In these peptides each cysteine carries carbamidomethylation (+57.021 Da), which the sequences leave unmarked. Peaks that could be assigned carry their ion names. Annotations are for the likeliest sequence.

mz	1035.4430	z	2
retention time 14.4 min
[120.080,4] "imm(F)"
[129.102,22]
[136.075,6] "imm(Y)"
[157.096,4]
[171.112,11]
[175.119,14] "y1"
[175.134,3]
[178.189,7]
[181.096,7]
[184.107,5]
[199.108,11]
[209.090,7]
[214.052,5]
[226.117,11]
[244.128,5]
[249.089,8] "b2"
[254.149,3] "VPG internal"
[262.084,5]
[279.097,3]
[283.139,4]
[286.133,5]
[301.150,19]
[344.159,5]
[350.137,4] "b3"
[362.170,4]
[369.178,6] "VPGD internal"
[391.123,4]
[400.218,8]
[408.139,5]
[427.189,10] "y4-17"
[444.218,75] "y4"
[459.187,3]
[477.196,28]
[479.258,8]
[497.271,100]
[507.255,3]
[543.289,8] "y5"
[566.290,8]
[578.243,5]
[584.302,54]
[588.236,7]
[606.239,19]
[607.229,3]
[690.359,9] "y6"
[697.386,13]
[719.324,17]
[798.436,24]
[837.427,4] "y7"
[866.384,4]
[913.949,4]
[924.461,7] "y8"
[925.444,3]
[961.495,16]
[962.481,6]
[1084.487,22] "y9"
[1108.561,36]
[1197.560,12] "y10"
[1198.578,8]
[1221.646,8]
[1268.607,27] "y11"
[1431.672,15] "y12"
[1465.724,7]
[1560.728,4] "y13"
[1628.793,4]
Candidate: TM[+15.9949]TCEYALCSFFVPGDR (confidence 99%)
Mods: oxidation on M2 | Elemental formula: C89H132N22O29S3 | Monoisotopic mass: 2068.8693 Da | Intensity explained: 30% | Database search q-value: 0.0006

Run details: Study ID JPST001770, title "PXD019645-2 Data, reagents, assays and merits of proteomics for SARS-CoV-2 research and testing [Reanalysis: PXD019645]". For digestion, trypsin was used. MS/MS acquired on Orbitrap Fusion Lumos.